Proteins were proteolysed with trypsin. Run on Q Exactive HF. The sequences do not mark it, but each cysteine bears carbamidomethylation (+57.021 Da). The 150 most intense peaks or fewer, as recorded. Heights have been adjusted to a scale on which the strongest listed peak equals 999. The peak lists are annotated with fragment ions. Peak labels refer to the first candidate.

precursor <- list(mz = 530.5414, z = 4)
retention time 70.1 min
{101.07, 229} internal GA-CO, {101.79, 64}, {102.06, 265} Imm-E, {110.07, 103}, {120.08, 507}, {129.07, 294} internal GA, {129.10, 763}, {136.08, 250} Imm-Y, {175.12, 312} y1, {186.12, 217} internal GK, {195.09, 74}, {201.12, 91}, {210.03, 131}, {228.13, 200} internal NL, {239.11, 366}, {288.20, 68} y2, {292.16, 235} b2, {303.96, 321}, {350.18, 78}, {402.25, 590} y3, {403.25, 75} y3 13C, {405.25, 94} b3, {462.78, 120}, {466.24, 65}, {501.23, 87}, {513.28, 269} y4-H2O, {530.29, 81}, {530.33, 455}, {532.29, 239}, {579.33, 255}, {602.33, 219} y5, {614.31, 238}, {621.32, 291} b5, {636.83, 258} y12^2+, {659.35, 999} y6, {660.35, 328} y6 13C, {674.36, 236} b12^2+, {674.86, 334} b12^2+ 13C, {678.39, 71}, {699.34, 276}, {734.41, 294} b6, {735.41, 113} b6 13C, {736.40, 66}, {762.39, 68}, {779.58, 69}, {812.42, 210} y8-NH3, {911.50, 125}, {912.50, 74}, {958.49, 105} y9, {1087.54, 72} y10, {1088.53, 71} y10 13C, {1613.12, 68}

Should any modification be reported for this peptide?
No, none.

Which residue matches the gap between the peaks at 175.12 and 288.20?
Subtraction gives 113.08, which matches the residue mass of leucine or isoleucine (L/I) (113.08).

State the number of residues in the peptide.
Peptide length = 19 residues.

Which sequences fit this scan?
YKITDIIGKEEGLGAENLR (confidence 99%)

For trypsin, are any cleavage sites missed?
The count is 2, after K2 and K9.

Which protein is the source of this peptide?
Acetyl-CoA carboxylase 1 (Acaca, Q5SWU9), residues 1779 to 1797.

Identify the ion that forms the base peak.
What appears at m/z 659.35 is y6, namely the last 6 residues (GAENLR), charge 1+.

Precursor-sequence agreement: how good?
The calculated value is m/z 530.5403, and the resulting error is +2.1 ppm.